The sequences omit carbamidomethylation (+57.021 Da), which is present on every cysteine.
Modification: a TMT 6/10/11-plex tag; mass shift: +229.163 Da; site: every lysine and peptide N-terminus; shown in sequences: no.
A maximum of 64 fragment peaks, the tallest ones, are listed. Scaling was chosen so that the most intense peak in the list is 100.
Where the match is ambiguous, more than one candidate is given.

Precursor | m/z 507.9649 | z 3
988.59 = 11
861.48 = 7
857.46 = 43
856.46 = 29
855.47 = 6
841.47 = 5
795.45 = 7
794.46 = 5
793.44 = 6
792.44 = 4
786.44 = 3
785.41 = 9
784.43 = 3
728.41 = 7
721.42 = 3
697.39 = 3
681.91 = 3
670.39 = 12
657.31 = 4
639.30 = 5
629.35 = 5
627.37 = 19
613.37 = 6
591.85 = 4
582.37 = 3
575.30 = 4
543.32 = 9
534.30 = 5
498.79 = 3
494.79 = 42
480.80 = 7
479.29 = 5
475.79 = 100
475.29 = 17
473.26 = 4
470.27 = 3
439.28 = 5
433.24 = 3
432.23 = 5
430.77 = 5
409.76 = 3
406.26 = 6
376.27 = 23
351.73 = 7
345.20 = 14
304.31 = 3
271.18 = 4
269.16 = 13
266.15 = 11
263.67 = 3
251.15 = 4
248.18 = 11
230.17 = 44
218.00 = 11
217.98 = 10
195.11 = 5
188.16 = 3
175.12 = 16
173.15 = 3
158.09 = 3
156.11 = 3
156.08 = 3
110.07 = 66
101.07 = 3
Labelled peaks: Q immonium at 101.07 | H immonium at 110.07 | cleaved tag at 230.17 | y2-H2O at 251.15 | int. PPA at 266.15 | y2 at 269.16 | b2++ at 351.73 | b4++ at 430.77 | b5++ at 494.79 | y5 at 534.30 | b6++ at 543.32 | b7++ at 591.85 | b8++ at 627.37 | b5 at 988.59
Sequences that fit:
- KDSAQPPAHL (0.98)
Modifications: only the fixed ones; Error: +0.8 ppm; Bond coverage: 6 of 9; Measured neutral mass: 1520.873 Da

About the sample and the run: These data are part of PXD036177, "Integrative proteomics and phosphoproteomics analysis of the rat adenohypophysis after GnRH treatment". This one is from Rattus norvegicus. Conditions of this sample: material: adenohypophysis; multiplexed conditions: negative control and GnRH (gonadorelin) treated. Digestion protease: trypsin. Instrument used: Q Exactive HF. Fragmentation used: HCD.